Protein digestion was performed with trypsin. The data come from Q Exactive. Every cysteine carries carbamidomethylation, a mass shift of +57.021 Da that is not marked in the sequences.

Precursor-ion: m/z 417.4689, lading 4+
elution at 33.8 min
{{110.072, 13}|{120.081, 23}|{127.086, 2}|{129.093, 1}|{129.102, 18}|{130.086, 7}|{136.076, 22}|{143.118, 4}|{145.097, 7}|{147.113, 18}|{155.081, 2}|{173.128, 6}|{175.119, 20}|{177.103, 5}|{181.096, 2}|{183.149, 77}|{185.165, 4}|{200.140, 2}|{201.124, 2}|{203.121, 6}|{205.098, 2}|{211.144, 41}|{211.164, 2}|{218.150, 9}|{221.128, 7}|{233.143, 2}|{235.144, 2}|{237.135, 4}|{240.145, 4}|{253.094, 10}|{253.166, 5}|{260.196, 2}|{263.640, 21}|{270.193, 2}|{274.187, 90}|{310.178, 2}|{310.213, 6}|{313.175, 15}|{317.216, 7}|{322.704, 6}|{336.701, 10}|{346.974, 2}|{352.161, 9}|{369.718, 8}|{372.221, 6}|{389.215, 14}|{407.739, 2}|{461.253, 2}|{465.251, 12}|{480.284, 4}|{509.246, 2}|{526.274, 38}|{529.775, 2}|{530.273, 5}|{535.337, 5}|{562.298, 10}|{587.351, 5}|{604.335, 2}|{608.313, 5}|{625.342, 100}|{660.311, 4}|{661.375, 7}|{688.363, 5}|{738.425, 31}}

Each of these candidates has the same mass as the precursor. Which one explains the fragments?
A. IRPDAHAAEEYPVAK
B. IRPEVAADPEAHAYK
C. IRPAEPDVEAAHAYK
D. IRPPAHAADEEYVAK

D; IRPPAHAADEEYVAK. Matching b and y ions: 4 for A, 3 for B, 3 for C and 11 for D.

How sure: 99%
Fragment annotation: imm H = 110.072, b2-NH3++ = 127.086, y1-H2O+ = 129.102, y1-NH3+ = 130.086, imm Y = 136.076, y1+ = 147.113, b3-H2O++ = 175.119, y2-H2O+ = 200.140, y2-NH3+ = 201.124, y2+ = 218.150, b2-NH3+ = 253.166, b2+ = 270.193, y3+ = 317.216, b6++ = 336.701, b7++ = 372.221, b8++ = 407.739, b9++ = 465.251, y4+ = 480.284, b10++ = 529.775, b5+ = 535.337